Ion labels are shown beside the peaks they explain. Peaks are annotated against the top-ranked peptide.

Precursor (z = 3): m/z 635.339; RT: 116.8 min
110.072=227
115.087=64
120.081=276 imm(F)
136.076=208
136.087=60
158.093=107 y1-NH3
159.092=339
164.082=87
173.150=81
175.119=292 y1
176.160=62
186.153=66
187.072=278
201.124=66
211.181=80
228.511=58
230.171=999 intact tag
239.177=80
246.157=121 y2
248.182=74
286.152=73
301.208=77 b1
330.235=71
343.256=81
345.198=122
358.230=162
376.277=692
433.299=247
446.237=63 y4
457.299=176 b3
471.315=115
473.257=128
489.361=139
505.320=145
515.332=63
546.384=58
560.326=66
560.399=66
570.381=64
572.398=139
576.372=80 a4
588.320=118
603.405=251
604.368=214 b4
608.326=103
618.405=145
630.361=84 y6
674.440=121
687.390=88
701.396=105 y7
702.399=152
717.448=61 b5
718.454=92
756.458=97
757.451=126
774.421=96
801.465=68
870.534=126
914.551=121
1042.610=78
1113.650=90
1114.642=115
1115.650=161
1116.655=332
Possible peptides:
  (tmt)-AVGFIEDNQAAIAEAR (0.98)
Share of listed intensity explained: 28%
Backbone bonds with an ion: 9 of 15
Source protein: ATP-dependent 6-phosphofructokinase (PFK2, A6ZMR7)
Residues: 875-890
Taxon: Saccharomyces cerevisiae
Measured neutral mass: 1902.995 Da

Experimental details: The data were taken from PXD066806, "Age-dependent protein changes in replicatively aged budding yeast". Species of origin: Saccharomyces cerevisiae. Conditions of this sample: strain: BY4743 (diploid); material: isolated nuclei. The protease here was trypsin. Instrument of acquisition: Q Exactive.